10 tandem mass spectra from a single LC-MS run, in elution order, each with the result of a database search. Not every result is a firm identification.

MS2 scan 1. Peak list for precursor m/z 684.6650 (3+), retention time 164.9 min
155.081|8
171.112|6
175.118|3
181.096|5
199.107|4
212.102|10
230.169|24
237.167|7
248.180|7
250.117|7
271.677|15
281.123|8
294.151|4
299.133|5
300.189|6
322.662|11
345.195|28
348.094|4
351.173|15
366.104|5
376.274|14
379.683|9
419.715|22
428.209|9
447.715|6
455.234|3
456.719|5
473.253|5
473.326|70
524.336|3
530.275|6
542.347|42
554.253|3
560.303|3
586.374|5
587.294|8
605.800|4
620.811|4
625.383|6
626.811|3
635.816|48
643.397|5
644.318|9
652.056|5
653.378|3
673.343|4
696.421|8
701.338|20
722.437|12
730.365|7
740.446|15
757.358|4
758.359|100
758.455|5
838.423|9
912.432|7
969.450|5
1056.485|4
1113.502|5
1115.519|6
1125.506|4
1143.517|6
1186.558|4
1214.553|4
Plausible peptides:
1) [TMT6plex]-ADGGGGGGAADVSDGRGSGGSR selected as M+3, probability 0.75
Explained peaks: [(758.36, "b8"), (230.17, "whole tag"), (701.34, "b7"), (644.32, "b6"), (587.29, "b5"), (730.37, "a8"), (530.28, "b4"), (473.25, "b3"), (673.34, "a7"), (175.12, "y1")]

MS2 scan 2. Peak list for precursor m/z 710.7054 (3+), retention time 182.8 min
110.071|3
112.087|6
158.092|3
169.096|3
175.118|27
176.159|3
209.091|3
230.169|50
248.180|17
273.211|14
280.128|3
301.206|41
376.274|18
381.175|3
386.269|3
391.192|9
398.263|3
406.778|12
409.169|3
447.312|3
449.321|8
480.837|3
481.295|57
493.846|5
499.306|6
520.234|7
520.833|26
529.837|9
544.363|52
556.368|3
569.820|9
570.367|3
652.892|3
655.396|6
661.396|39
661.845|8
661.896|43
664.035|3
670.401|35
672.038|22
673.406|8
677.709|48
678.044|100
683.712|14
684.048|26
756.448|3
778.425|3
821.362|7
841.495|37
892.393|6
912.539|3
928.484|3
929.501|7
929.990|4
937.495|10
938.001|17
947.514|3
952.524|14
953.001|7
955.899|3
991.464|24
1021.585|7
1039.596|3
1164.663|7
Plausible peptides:
1) [TMT6plex]-RK[TMT6plex]S[Phospho]LDVAATEESER selected as M+1, probability 0.99
Elemental formula: C80[13C]8H152N23[15N]2O33P
Explained peaks: [(678.04, "precursor-H3PO4^3 13C"), (230.17, "whole tag"), (677.71, "precursor-H3PO4^3"), (175.12, "y1"), (520.83, "b5-H3PO4^2"), (991.46, "y9"), (406.78, "b3-H3PO4^2"), (391.19, "y3"), (569.82, "b5^2"), (520.23, "y4"), (821.36, "y7"), (112.09, "immonium R-NH3"), (892.39, "y8"), (158.09, "y1-NH3"), (570.37, "b6-H3PO4^2"), (386.27, "b1"), (756.45, "b10-H3PO4^2")]

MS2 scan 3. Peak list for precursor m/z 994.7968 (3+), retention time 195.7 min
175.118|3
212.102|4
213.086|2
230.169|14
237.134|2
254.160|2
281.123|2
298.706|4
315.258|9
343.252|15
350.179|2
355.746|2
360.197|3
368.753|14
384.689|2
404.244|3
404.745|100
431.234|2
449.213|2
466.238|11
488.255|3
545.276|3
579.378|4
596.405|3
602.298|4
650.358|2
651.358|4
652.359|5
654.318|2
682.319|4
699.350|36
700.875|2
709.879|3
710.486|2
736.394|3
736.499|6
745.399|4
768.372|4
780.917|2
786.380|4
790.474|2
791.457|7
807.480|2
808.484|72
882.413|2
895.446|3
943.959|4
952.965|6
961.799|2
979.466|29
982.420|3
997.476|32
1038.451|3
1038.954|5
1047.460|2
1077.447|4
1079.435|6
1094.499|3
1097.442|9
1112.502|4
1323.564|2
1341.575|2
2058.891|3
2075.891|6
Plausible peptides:
1) [TMT6plex]-IPRPDPPASGGGSAAGGDDPNS[Phospho]PGGGAGGAR selected as M+1, probability 0.98
Elemental formula: C116[13C]4H191N39[15N]O47P
Explained peaks: [(404.75, "b5^2"), (808.48, "b5"), (699.35, "y9"), (979.47, "y12-H3PO4"), (343.25, "b1"), (230.17, "whole tag"), (466.24, "int(PRPD)"), (315.26, "a1"), (791.46, "b5-NH3"), (952.97, "b19^2"), (2075.89, "y26-H3PO4"), (1038.95, "y26-H3PO4^2 13C"), (745.40, "b14^2"), (943.96, "b19-H2O^2"), (768.37, "y10-H3PO4"), (298.71, "b3^2"), (682.32, "y9-NH3"), (1077.45, "y12"), (602.30, "y8"), (212.10, "int(PN)"), (579.38, "b3-NH3"), (488.26, "y6"), (545.28, "y7"), (1038.45, "y26-H3PO4^2"), (709.88, "b13^2"), (175.12, "y1"), (895.45, "b18^2"), (1094.50, "y13-H3PO4"), (360.20, "y4"), (596.41, "b3"), (736.39, "b14-H2O^2"), (961.80, "precursor-H3PO4^3"), (700.88, "b13-H2O^2"), (350.18, "y9^2"), (384.69, "y10-H3PO4^2"), (882.41, "y11-H3PO4"), (431.23, "y5"), (213.09, "int(PD)"), (780.92, "b15^2"), (1323.56, "y16-H3PO4"), (254.16, "int(PR)"), (790.47, "b5-H2O")]

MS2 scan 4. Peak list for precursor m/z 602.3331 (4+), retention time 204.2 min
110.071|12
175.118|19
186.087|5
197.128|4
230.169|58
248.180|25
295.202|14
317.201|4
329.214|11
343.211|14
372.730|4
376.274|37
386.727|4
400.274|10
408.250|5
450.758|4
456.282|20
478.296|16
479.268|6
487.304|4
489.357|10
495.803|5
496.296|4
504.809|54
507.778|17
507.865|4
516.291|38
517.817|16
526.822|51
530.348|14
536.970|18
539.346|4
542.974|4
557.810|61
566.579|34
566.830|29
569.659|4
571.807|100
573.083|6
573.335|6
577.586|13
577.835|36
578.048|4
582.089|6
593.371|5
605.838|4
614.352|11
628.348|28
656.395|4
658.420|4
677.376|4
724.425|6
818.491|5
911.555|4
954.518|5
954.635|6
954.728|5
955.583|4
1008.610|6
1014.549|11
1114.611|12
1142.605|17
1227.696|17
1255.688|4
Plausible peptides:
1) [TMT6plex]-RGLESAGGGQLPPVTS[Phospho]GRK[TMT6plex] selected as M+1, probability 0.85
2) [TMT6plex]-RGLESAGGGQLPPVT[Phospho]SGRK[TMT6plex] selected as M+1, probability 0.10
The fragments leave the site open.
Elemental formula: C94[13C]8H176N29[15N]2O33P
Explained peaks for the leading candidate: [(571.81, "b10^2"), (230.17, "whole tag"), (526.82, "y8-H3PO4^2"), (376.27, "y1"), (577.84, "precursor-H3PO4^4 13C"), (628.35, "b11^2"), (507.78, "b9^2"), (1142.61, "b10"), (1227.70, "a11"), (478.30, "y7-H3PO4^2"), (343.21, "b4^2"), (295.20, "y3^2"), (577.59, "precursor-H3PO4^4"), (1114.61, "a10"), (1014.55, "b9"), (479.27, "b8^2"), (186.09, "int(AGG)"), (1255.69, "b11"), (386.73, "b5^2"), (450.76, "b7^2"), (539.35, "b3-NH3"), (658.42, "y4-H3PO4"), (955.58, "y7-H3PO4")]

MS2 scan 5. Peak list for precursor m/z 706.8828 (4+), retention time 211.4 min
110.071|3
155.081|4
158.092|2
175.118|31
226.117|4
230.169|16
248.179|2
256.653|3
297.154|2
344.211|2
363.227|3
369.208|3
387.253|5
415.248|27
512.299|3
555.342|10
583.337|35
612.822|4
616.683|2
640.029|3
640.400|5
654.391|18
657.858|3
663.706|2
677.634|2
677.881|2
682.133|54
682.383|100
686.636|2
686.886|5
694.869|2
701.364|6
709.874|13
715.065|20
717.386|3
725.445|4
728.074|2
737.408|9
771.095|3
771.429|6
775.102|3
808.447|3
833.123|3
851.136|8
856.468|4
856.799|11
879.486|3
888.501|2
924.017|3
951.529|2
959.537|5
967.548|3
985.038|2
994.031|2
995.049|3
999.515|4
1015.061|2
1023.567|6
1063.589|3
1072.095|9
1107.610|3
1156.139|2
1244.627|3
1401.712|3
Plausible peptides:
1) [TMT6plex]-GGAPAPGAAAK[TMT6plex]PPS[Phospho]RGGPAGGSILDR selected as M+1, probability 0.99
Elemental formula: C113[13C]8H202N35[15N]2O38P
Explained peaks: [(682.38, "precursor-H3PO4^4 13C"), (682.13, "precursor-H3PO4^4"), (583.34, "b5"), (175.12, "y1"), (415.25, "b3"), (654.39, "b11^2"), (230.17, "whole tag"), (709.87, "y15-H3PO4^2"), (555.34, "a5"), (1072.10, "y21-H3PO4^2"), (737.41, "b7"), (1023.57, "y20-H3PO4^2"), (387.25, "a3"), (959.54, "y18-H3PO4^2"), (999.52, "y11"), (155.08, "int(PG)"), (725.45, "int(PGAAAK[TMT6plex])"), (226.12, "int(GAP)"), (612.82, "y13-H3PO4^2"), (512.30, "b4"), (995.05, "y19-H3PO4^2"), (924.02, "y17-H3PO4^2"), (717.39, "y7"), (879.49, "b9"), (808.45, "b8"), (1107.61, "y22-H3PO4^2"), (344.21, "b2"), (888.50, "y16-H3PO4^2"), (158.09, "y1-NH3"), (297.15, "int(GAPA)"), (1156.14, "y23-H3PO4^2")]

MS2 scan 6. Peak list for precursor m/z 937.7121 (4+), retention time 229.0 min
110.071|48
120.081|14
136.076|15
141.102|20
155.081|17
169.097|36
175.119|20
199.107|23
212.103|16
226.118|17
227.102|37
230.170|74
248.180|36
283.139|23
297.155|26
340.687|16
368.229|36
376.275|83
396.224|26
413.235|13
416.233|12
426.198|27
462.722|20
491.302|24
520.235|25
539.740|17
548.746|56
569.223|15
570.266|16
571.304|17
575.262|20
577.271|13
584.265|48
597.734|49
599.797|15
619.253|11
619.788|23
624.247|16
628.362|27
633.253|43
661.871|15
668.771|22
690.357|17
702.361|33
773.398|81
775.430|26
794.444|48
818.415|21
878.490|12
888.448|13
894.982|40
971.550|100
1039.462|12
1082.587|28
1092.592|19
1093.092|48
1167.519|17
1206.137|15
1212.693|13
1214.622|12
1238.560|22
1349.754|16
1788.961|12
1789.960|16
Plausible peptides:
1) [TMT6plex]-GGS[Phospho]ASHTDDGAAPEPGAGLPNVEHLQPVFHDK[TMT6plex] selected as M+2, probability 0.85
2) [TMT6plex]-GGSAS[Phospho]HTDDGAAPEPGAGLPNVEHLQPVFHDK[TMT6plex] selected as M+2, probability 0.10
The fragments leave the site open.
Elemental formula: C154[13C]8H248N43[15N]2O55P
Explained peaks for the leading candidate: [(971.55, "y6"), (376.28, "y1"), (230.17, "whole tag"), (548.75, "b10-H3PO4^2"), (597.73, "b10^2"), (110.07, "immonium H"), (584.27, "b11-H3PO4^2"), (1093.09, "y18^2 13C"), (633.25, "b11^2"), (894.98, "y13^2"), (227.10, "int(PE)"), (169.10, "int(AP)"), (1082.59, "y7-NH3"), (628.36, "y3"), (775.43, "y4"), (297.16, "int(GAAP)"), (396.22, "int(PGAGL)"), (520.24, "b9-H3PO4^2"), (491.30, "y2"), (619.79, "b12-H3PO4^2"), (283.14, "int(PGAG)"), (199.11, "int(PE-CO)"), (668.77, "b12^2"), (1238.56, "b12-H3PO4"), (462.72, "b8-H3PO4^2"), (141.10, "int(AP-CO)"), (1092.59, "y18^2"), (1167.52, "b11-H3PO4"), (155.08, "int(PG)"), (690.36, "int(PNVEHL)"), (571.30, "b5-H3PO4"), (226.12, "int(QP)"), (1789.96, "y13 13C"), (1349.75, "y9"), (624.25, "b11-H2O^2"), (212.10, "int(PN)"), (569.22, "b9^2"), (120.08, "immonium F"), (1212.69, "y8"), (413.24, "b3-H3PO4"), (577.27, "int(PNVEH)"), (1039.46, "b9-H3PO4"), (1788.96, "y13")]

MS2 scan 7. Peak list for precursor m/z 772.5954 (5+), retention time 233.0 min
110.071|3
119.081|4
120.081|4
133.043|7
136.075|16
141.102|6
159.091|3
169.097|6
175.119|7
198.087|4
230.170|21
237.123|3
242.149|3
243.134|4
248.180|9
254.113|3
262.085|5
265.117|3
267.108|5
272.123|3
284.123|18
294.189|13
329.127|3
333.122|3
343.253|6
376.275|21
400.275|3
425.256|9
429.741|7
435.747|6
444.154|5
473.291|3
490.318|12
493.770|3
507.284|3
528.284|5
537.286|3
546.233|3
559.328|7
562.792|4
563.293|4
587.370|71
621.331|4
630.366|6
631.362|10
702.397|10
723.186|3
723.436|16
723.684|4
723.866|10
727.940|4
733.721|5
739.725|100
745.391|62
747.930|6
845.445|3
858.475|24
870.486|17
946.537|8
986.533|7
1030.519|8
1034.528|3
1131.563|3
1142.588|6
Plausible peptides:
1) [TMT6plex]-ITDADIQSSVLEIM[Oxidation]GQNVSTTYITC[Carbamidomethyl]PADPNK[TMT6plex] selected as M+3, probability 0.80
2) [TMT6plex]-ITDADIQSSVLEIM[Oxidation]GQN[Deamidated]VSTTYITC[Carbamidomethyl]PADPNK[TMT6plex] selected as M+2, probability 0.05
A deamidated peptide is hard to tell from a heavier isotope of the unmodified one.
Explained peaks for the leading candidate: [(587.37, "y3"), (745.39, "b5"), (858.48, "b6"), (230.17, "whole tag"), (376.28, "y1"), (284.12, "int(PAD)"), (870.49, "y6"), (136.08, "immonium Y"), (294.19, "y3^2"), (490.32, "y2"), (702.40, "y4"), (1030.52, "y7"), (559.33, "b3"), (133.04, "immonium C(cam)"), (986.53, "b7"), (141.10, "int(PA-CO)"), (343.25, "b1"), (630.37, "b4"), (1142.59, "b9-H2O"), (435.75, "y6^2"), (169.10, "int(PA)"), (444.15, "int(C[Carbamidomethyl]PAD)"), (262.09, "int(TC[Carbamidomethyl])"), (243.13, "int(LE)"), (329.13, "int(C[Carbamidomethyl]PA)"), (242.15, "int(IQ)"), (473.29, "y2-NH3"), (237.12, "int(TY-CO)"), (1131.56, "y8"), (333.12, "int(M[Oxidation]GQ)"), (265.12, "int(TY)")]

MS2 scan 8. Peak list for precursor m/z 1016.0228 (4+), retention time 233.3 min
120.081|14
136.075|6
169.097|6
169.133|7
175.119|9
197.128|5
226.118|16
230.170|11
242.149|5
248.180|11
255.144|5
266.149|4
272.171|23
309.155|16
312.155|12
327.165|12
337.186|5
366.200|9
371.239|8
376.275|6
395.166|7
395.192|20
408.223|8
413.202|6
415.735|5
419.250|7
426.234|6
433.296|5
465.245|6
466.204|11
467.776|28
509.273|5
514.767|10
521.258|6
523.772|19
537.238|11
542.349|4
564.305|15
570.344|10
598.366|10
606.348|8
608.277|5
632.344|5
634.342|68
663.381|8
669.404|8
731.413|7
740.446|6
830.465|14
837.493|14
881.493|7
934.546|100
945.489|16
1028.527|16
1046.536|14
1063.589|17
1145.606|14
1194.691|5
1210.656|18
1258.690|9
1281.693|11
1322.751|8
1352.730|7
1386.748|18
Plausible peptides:
1) [TMT6plex]-SM[Oxidation]GLPVDTVLQPQTVTAAAASS[Phospho]QGAAAFEPPAAGAVVPR selected as M+2, probability 0.30
2) [TMT6plex]-SM[Oxidation]GLPVDTVLQPQTVTAAAAS[Phospho]SQGAAAFEPPAAGAVVPR selected as M+2, probability 0.30
3) [TMT6plex]-SM[Oxidation]GLPVDTVLQPQT[Phospho]VTAAAASSQGAAAFEPPAAGAVVPR selected as M+2, probability 0.20
4) [TMT6plex]-SM[Oxidation]GLPVDTVLQPQTVT[Phospho]AAAASSQGAAAFEPPAAGAVVPR selected as M+2, probability 0.20
The fragments leave the site open.
Explained peaks for the leading candidate: [(934.55, "y10"), (634.34, "b4"), (467.78, "y10^2"), (272.17, "y2"), (395.19, "int(EPPA)"), (1210.66, "y12"), (1386.75, "b11"), (1063.59, "y11"), (226.12, "int(QP)"), (1028.53, "b8-H2O"), (945.49, "b7"), (309.16, "int(PQT-H2O)"), (837.49, "y9"), (1145.61, "b9"), (1046.54, "b8"), (120.08, "immonium F"), (830.47, "b6"), (312.16, "int(PVD)"), (327.17, "int(PQT)"), (230.17, "whole tag"), (1281.69, "y13"), (598.37, "y6"), (570.34, "b4-CH4SO"), (1258.69, "b10"), (175.12, "y1"), (669.40, "y7"), (1322.75, "b11-CH4SO"), (371.24, "y3"), (606.35, "a4"), (881.49, "b7-CH4SO"), (169.13, "int(PV-CO)"), (419.25, "y9^2"), (1352.73, "y14"), (169.10, "int(PA)"), (426.23, "int(PQTV)"), (413.20, "int(PVDT)"), (465.25, "int(PPAAGA)"), (740.45, "y8"), (521.26, "b3"), (242.15, "int(LQ)"), (632.34, "y13-H2O^2"), (197.13, "int(PV)"), (255.14, "y2-NH3"), (1194.69, "b10-CH4SO"), (337.19, "int(PPAA)"), (266.15, "int(PPA)")]

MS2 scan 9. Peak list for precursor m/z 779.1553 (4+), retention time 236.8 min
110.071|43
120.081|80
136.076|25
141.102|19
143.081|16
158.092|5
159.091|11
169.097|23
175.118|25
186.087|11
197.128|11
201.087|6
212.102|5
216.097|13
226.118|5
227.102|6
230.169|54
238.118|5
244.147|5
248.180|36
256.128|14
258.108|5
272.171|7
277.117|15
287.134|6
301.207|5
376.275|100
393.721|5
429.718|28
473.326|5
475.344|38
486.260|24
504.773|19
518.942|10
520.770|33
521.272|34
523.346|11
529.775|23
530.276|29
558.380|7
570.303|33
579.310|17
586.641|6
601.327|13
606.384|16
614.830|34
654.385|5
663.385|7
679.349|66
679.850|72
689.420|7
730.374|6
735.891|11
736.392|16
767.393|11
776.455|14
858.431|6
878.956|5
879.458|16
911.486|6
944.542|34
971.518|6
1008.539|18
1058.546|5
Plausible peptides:
1) [TMT6plex]-AYHEQLSVAEITNAAFEPASM[Oxidation]MVK[TMT6plex] selected as M+2, probability 0.95
Elemental formula: C132[13C]8H221N31[15N]2O42S2
Explained peaks: [(376.28, "y1"), (120.08, "immonium F"), (679.85, "b10^2 13C"), (679.35, "b10^2"), (230.17, "whole tag"), (110.07, "immonium H"), (475.34, "y2"), (614.83, "b9^2"), (944.54, "y7-CH4SO"), (521.27, "b7-H2O^2 13C"), (520.77, "b7-H2O^2"), (570.30, "b8-H2O^2"), (530.28, "b7^2 13C"), (429.72, "b5^2"), (136.08, "immonium Y"), (486.26, "b6^2"), (169.10, "int(PA)"), (529.78, "b7^2"), (504.77, "y7^2"), (141.10, "int(PA-CO)"), (1008.54, "y7"), (579.31, "b8^2"), (879.46, "b14^2 13C"), (606.38, "y3"), (143.08, "int(AA)"), (736.39, "y4-NH3"), (277.12, "int(FE)"), (776.46, "y5-CH4SO"), (256.13, "int(PAS)"), (601.33, "b3"), (216.10, "int(TN)"), (186.09, "int(NA)"), (735.89, "b11^2"), (689.42, "y4-CH4SO"), (201.09, "int(AE)"), (971.52, "b6"), (227.10, "int(EP)"), (730.37, "b4"), (287.13, "int(TNA)"), (858.43, "b5"), (911.49, "y6"), (878.96, "b14^2"), (258.11, "int(EQ)"), (238.12, "int(PAS-H2O)"), (158.09, "int(NA-CO)"), (1058.55, "b7"), (301.21, "b1")]

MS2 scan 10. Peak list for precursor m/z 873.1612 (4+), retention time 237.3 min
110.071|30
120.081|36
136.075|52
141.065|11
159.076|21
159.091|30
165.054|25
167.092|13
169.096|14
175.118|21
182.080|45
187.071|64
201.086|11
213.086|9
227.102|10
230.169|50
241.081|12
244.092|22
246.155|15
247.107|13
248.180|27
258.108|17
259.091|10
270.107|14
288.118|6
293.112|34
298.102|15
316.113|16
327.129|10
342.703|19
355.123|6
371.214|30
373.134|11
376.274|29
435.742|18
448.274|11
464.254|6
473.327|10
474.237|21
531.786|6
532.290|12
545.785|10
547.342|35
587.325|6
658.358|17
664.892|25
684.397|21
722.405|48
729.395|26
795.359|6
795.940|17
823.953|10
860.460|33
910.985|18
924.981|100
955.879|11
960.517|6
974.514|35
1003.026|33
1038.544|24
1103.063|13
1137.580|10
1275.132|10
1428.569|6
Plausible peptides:
1) [TMT6plex]-EDLAALEK[TMT6plex]DFEEVGAESAEGAGEGEGEEY selected as M+1, probability 0.99
Elemental formula: C143[13C]8H228N32[15N]2O60
Explained peaks: [(924.98, "b12^2"), (187.07, "int(EG)"), (136.08, "immonium Y"), (230.17, "whole tag"), (722.41, "b9^2"), (182.08, "y1"), (120.08, "immonium F"), (974.51, "b13^2"), (293.11, "y2-H2O"), (860.46, "b11^2"), (1003.03, "b14^2"), (729.40, "b5"), (664.89, "b8^2"), (1038.54, "b15^2"), (244.09, "int(GEG)"), (159.08, "int(SA)"), (474.24, "b2"), (258.11, "int(GAE)"), (658.36, "b4"), (795.94, "b10^2"), (316.11, "int(EGE)"), (298.10, "int(EGE-H2O)"), (270.11, "int(AES-H2O)"), (1103.06, "b16^2"), (241.08, "int(EE-H2O)"), (373.13, "int(GEGE)"), (141.07, "int(SA-H2O)"), (201.09, "int(AE)"), (1137.58, "b17-H2O^2"), (1275.13, "b20^2"), (259.09, "int(EE)"), (587.33, "b3"), (288.12, "int(AES)")]

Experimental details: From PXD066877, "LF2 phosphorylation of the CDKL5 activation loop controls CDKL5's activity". In terms of species, the sample is from Chlamydomonas reinhardtii. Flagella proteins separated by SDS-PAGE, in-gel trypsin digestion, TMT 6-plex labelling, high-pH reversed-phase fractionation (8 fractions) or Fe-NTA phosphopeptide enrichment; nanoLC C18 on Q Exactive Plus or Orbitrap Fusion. Conditions of this sample: method: TMT 6-plex, Q Exactive Plus. Digestion enzyme: trypsin. The data were collected using HCD fragmentation.